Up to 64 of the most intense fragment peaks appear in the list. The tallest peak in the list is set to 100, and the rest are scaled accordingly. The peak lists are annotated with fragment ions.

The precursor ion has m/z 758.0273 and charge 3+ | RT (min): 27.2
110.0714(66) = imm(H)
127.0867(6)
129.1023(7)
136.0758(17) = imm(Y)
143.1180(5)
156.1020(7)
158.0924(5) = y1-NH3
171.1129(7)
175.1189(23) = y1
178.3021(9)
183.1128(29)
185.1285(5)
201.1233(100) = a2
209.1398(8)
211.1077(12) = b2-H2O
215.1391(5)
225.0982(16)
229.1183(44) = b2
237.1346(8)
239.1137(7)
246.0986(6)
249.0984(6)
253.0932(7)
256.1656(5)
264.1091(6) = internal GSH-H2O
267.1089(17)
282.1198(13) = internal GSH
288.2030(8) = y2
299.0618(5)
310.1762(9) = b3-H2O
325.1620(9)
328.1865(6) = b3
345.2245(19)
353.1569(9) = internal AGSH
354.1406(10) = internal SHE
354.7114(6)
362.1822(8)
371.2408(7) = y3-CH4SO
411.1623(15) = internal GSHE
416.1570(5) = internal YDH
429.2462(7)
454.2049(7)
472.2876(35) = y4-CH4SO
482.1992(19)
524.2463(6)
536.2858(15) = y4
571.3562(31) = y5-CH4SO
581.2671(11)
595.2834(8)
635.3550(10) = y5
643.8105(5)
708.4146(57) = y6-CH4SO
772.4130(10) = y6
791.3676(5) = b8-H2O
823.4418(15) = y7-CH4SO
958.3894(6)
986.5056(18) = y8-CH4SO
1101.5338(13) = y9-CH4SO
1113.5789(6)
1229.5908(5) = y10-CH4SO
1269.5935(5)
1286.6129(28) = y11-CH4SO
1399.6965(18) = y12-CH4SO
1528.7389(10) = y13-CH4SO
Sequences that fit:
- EVVAGSHELGQDYDHVTM[Oxidation]LR - probable
PTMs: oxidation on M18; Monoisotopic mass: 2271.0590 Da; Share of listed intensity explained: 68%; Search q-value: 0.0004; Taxon: Scylla paramamosain; Stretches of unproven order: E1-V2, A4-D14, T17-M18

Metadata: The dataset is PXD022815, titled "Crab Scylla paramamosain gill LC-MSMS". The origin of the sample is Scylla paramamosain. Digested with trypsin. Mass spectrometer Orbitrap Fusion Lumos, fragmentation HCD.